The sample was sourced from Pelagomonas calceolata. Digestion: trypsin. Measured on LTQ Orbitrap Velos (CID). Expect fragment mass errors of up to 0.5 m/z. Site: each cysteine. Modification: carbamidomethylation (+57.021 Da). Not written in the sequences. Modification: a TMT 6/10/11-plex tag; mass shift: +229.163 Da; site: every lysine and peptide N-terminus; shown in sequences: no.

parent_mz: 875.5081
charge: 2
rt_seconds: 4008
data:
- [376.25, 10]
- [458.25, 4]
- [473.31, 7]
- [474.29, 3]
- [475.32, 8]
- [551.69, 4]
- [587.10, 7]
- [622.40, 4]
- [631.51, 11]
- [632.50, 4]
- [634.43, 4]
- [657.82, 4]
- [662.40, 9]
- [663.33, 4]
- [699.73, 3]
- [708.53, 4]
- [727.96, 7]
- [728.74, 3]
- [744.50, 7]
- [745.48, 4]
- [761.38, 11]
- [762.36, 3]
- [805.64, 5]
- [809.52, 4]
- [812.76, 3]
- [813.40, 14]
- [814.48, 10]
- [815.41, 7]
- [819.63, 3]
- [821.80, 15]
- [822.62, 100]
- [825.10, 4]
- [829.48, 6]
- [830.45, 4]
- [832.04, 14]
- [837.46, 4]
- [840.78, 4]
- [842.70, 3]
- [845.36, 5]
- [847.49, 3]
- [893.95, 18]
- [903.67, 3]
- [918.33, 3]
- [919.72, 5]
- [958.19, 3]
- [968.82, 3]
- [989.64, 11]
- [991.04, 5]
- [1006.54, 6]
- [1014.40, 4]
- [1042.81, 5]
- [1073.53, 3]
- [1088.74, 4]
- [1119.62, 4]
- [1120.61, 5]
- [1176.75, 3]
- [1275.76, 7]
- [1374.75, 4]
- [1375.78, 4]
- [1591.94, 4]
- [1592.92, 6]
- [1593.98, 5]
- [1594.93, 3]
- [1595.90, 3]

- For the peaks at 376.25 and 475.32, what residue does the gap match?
  It works out to 99.07, which fits valine (V) (residue mass 99.07).

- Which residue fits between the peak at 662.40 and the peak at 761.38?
  Peak-to-peak difference 98.98; matches valine (V), residue mass 99.07.

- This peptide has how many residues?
  Residues: 12.

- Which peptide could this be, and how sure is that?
  NNGFVNMLGVVK (secure)

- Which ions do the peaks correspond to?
  - 376.25: y1 +K
- 475.32: y2 +V
- 631.51: y4 +GV
- 989.64: y7 +NML
- 1088.74: y8 +V
- 662.40: b4
- 761.38: b5 +V
- 1006.54: b7 +NM
- 1119.62: b8 +L
- 1176.75: b9 +G
- 1374.75: b11 +VV
- 634.43: a4
- 847.49: a6
- 632.50: y4 isotope
- 663.33: b4 isotope
- 762.36: b5 isotope
- 1375.78: b11 isotope

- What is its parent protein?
  Fe-S metabolism associated domain-containing protein (PECAL_6P08070, A0A8J2WSK5), residues 156 to 167.

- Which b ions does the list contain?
  b4, b5, b7, b8, b9 and b11.

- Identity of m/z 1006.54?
  Peak m/z 1006.54 -> b7: the first 7 residues (NNGFVNM), charge 1+.